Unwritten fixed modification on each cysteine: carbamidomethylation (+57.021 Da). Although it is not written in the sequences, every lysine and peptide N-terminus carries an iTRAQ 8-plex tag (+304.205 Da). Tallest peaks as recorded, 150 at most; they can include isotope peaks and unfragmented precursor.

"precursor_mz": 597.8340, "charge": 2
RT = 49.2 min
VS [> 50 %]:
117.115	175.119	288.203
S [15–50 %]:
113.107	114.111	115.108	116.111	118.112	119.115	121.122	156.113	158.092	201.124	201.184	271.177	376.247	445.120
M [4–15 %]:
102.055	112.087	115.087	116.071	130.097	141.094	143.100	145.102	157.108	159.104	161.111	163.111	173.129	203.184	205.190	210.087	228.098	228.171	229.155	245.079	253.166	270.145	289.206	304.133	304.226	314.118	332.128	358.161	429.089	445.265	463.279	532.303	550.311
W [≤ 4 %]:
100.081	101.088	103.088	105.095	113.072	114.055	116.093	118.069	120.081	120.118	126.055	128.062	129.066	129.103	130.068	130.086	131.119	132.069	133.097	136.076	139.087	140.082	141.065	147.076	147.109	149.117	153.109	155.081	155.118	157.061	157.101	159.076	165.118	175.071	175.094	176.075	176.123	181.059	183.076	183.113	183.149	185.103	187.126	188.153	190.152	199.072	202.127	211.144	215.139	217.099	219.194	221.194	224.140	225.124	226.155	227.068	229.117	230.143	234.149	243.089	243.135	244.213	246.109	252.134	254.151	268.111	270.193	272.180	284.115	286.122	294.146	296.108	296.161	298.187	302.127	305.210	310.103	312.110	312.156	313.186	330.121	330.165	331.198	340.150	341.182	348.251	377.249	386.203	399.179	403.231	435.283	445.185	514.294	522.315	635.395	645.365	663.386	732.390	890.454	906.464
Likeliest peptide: ASSLEDLR
Est. probability: 99%
PTMs: only the fixed ones
Formula: C43[13C]7H87N14[15N]O18
Calculated monoisotopic mass: 1193.6559 Da
Explained intensity: 69%
Bond coverage: 7 of 7
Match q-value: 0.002
Measured neutral mass: 1193.653 Da
Order not shown by the fragments: none
Fragment ions:
* 288.203 = y2
* 175.119 = y1
* 117.115 = tag reporter
* 119.115 = tag reporter
* 121.122 = tag reporter
* 118.112 = tag reporter
* 116.111 = tag reporter
* 115.108 = tag reporter
* 114.111 = tag reporter
* 113.107 = tag reporter
* 158.092 = y1-NH3
* 271.177 = y2-NH3
* 201.124 = int SL
* 376.247 = b1
* 173.129 = int SL-CO
* 289.206 = y2 isotope
* 112.087 = R-NH3 immonium
* 532.303 = b3-H2O
* 358.161 = int LED
* 245.079 = int ED
* 550.311 = b3
* 445.265 = b2-H2O
* 102.055 = E immonium
* 463.279 = b2
* 157.108 = y1-H2O
* 243.135 = int LE
* 176.123 = y1 isotope
* 522.315 = a3
* 227.068 = int ED-H2O
* 403.231 = y3
* 386.203 = y3-NH3
* 215.139 = int LE-CO
* 183.113 = int SL-H2O
* 272.180 = y2-NH3 isotope
* 305.210 = cleaved tag
* 270.193 = y2-H2O
* 229.117 = int DL
* 340.150 = int LED-H2O
* 348.251 = a1
* 312.156 = int SLE-H2O
* 175.071 = int SS
* 157.061 = int SS-H2O
* 120.118 = tag reporter
* 435.283 = a2
* 377.249 = b1 isotope
* 202.127 = int SL isotope
* 147.076 = int SS-CO
* 635.395 = a4
* 330.165 = int SLE
* 645.365 = y5
* 445.185 = int SLED
* 663.386 = b4
* 225.124 = int LE-H2O
* 732.390 = y6

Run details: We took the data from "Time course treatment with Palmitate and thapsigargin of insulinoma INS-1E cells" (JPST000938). The sample comes from Rattus rattus. Sample details: material: INS-1E insulinoma cells; strain: INS-1E. For digestion, trypsin was used. Instrument: LTQ Orbitrap Velos, HCD.